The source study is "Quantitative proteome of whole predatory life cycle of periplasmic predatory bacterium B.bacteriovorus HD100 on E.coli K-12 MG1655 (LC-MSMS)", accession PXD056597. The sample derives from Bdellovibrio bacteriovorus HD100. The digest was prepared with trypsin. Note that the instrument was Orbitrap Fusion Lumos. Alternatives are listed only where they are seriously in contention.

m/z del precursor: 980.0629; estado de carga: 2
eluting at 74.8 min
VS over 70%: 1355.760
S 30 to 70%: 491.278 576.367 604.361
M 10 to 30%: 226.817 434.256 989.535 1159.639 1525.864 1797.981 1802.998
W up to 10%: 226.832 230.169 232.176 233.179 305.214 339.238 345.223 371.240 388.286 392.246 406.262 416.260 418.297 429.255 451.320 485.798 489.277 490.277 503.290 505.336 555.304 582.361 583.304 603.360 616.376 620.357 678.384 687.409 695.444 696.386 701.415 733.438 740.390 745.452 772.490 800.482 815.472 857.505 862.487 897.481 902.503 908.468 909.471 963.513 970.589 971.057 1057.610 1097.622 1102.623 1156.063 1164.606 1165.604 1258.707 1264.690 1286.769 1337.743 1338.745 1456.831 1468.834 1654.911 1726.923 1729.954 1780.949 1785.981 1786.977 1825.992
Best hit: [+304.2071]-EGIPVGISSGAAISAGLR
Confidence in the match: 99%
Calculated mass: 1958.1121 Da | Share of listed intensity explained: 70% | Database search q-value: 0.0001 | Protein: cysteine synthase (Bd1710, Q6MMC6) | Protein's organism: Bdellovibrio bacteriovorus | Measured neutral mass: 1958.111 Da | Residues the ladder does not order: G10-A11, G16-R18
Interpreted peaks: 1355.760 [y15]; 604.361 [b3]; 576.367 [a3]; 491.278 [b2]; 1159.639 [y13]; 434.256 [b1]; 1525.864 [y17]; 989.535 [y11]; 800.482 [b5]; 971.057 [precursor-H2O^2]; 857.505 [b6]; 902.503 [y10]; 1338.745 [y15-NH3]; 970.589 [b7]; 1102.623 [y12]; 1258.707 [y14]; 305.214 [cleaved tag]; 503.290 [y5]; 815.472 [y9]; 1468.834 [y16]; 678.384 [y15^2]; 416.260 [y4]; 701.415 [b4]; 406.262 [a1]; 1337.743 [y15-H2O]; 687.409 [y7]; 1456.831 [b13]; 1057.610 [b8]; 772.490 [a5]; 616.376 [y6]; 345.223 [y3]